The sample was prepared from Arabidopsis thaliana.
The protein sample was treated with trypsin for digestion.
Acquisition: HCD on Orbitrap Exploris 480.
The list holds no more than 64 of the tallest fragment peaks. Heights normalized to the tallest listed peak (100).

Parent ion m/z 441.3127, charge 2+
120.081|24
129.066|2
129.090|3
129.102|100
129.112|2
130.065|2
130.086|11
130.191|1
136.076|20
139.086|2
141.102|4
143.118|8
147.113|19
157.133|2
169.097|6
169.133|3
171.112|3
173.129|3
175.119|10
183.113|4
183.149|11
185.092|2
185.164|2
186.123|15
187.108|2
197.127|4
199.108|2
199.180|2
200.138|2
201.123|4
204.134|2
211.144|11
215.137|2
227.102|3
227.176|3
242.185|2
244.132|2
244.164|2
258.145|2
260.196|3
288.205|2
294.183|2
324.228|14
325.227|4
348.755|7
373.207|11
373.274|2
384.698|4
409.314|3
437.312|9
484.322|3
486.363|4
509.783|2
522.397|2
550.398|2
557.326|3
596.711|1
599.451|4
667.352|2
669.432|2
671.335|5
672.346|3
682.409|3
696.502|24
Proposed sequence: GKPLLLLK
Confidence: confident, 99%
PTMs: none | Theoretical neutral mass: 880.6110 Da | Intensity explained: 53% | Cleavages seen: 6 of 7 | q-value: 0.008 | Order not shown by the fragments: G1-K2
Annotated peaks: 147.113 y1, 260.196 y2, 373.274 y3, 486.363 y4, 599.451 y5, 696.502 y6, 348.755 y6++, 186.123 b2, 129.102 y1-H2O, 130.086 y1-NH3, 242.185 y2-H2O, 169.097 b2-NH3, 324.228 int PLL, 437.312 int PLLL, 550.398 int PLLLL